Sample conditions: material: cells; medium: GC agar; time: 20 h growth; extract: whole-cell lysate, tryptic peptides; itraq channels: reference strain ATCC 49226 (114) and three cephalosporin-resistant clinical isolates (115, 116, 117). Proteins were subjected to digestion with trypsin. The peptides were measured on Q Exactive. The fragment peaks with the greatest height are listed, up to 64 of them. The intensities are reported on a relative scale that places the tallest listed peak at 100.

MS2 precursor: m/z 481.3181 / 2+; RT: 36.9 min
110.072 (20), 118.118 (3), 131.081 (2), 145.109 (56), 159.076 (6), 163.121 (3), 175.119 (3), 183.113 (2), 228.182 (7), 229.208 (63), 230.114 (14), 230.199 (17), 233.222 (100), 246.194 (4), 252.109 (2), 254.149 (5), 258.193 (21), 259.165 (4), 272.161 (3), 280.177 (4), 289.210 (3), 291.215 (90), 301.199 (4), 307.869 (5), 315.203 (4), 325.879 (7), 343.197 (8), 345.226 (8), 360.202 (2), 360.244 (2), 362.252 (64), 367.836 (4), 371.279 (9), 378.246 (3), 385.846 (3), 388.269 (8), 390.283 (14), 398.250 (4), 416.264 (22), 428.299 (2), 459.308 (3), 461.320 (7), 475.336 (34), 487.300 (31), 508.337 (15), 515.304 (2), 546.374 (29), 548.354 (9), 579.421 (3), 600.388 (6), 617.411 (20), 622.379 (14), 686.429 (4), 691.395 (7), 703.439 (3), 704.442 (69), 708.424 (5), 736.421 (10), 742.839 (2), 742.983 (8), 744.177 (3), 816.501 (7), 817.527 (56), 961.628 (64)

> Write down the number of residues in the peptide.
7 amino acid residues.

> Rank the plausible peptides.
{"(+144.10)-ISAALAK(+144.10)": "99%"}

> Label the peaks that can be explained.
m/z 291.215: y1+
m/z 362.252: y2+
m/z 475.336: y3+
m/z 546.374: y4+
m/z 617.411: y5+
m/z 704.442: y6+
m/z 258.193: b1+
m/z 345.226: b2+
m/z 416.264: b3+
m/z 487.300: b4+
m/z 600.388: b5+
m/z 686.429: y6-H2O+
m/z 398.250: b3-H2O+
m/z 230.199: a1+
m/z 388.269: a3+
m/z 459.308: a4+
m/z 961.628: p+
m/z 131.081: internal SA-CO
m/z 159.076: internal SA
m/z 230.114: internal SAA
m/z 343.197: internal SAAL
m/z 145.109: intact tag

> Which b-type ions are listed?
b1, b2, b3, b4 and b5.

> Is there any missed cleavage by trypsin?
Zero.

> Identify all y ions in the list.
y1, y2, y3, y4, y5 and y6.